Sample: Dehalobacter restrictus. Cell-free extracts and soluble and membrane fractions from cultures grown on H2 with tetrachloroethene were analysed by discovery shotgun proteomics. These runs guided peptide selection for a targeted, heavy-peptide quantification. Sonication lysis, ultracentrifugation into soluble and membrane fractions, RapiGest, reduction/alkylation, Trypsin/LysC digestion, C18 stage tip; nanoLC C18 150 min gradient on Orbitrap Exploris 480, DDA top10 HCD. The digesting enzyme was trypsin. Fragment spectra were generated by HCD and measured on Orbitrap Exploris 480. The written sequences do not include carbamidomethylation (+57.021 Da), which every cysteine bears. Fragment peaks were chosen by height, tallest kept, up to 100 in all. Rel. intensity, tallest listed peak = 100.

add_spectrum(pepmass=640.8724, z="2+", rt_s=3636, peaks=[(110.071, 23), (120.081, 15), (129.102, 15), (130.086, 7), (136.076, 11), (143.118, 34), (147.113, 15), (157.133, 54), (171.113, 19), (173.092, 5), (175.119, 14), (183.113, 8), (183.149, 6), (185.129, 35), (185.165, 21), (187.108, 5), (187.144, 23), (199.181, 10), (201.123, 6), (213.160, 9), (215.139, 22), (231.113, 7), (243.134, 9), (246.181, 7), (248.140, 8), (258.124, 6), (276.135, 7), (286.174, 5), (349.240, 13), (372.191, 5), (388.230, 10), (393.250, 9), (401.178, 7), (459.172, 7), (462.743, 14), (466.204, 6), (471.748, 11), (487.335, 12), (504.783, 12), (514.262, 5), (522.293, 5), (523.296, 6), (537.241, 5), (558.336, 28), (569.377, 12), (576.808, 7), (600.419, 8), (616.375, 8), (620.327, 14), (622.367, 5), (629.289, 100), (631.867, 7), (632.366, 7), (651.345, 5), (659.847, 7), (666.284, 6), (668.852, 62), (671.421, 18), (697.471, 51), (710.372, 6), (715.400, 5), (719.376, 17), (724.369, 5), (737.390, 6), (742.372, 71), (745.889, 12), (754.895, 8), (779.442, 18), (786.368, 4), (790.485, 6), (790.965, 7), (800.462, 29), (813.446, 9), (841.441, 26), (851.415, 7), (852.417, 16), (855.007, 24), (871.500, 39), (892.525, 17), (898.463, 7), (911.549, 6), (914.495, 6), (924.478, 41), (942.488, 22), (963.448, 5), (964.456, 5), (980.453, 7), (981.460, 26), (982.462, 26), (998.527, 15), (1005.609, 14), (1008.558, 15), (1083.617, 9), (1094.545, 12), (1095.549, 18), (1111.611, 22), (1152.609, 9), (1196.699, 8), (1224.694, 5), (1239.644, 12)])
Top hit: QFILYEALRK (90%)
PTMs: none; Calculated mass: 1279.7289 Da; Mass error: +1.1 ppm; Backbone bonds with an ion: 6 of 9; Protein's organism: Dehalobacter restrictus; Precursor neutral mass: 1279.730 Da; Order taken from the database: Q1-F2, A7-R9
Peaks accounted for:
147.113: y1
487.335: y4
616.375: y5
779.442: y6
892.525: y7
1005.609: y8
276.135: b2
129.102: y1-H2O
130.086: y1-NH3
258.124: b2-H2O
372.191: b3-NH3
248.140: a2
631.867: precursor-H2O++
120.081: Imm-F
136.076: Imm-Y
632.366: precursor-H2O++ iso1
Another precursor seems to contribute: ALIEDDVEFVK/2 at m/z 639.33, with b2 185.129, y2 246.181, y3 393.250, y4 522.293, y7 851.415, y8 980.453